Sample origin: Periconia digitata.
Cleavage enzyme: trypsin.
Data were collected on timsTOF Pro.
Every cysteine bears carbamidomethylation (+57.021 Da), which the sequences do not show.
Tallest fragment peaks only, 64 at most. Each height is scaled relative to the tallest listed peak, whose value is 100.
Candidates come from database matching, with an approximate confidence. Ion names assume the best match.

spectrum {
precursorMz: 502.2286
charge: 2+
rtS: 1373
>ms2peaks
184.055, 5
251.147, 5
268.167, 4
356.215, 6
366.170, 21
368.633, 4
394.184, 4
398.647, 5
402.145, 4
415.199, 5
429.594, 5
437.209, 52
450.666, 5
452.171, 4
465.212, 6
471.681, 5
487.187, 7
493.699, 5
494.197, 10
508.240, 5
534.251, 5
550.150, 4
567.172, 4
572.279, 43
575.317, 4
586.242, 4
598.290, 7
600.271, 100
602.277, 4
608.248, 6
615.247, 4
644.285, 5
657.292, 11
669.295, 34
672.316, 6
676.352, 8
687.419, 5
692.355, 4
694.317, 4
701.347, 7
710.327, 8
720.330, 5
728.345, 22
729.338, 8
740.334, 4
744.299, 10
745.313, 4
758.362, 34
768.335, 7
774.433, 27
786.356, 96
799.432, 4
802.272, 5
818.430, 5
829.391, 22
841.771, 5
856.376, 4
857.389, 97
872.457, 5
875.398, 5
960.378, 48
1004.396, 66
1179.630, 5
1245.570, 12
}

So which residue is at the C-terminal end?
Q, that is, glutamine.

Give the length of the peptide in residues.
Peptide length = 8 residues.

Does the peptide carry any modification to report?
No, nothing to report.

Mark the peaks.
251.147 b2; 366.170 b3; 437.209 b4; 572.279 a5; 600.271 b5; 768.335 b6-H2O; 786.356 b6; 829.391 a7; 857.389 b7

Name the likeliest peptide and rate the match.
* HLDAYWAQ [95%]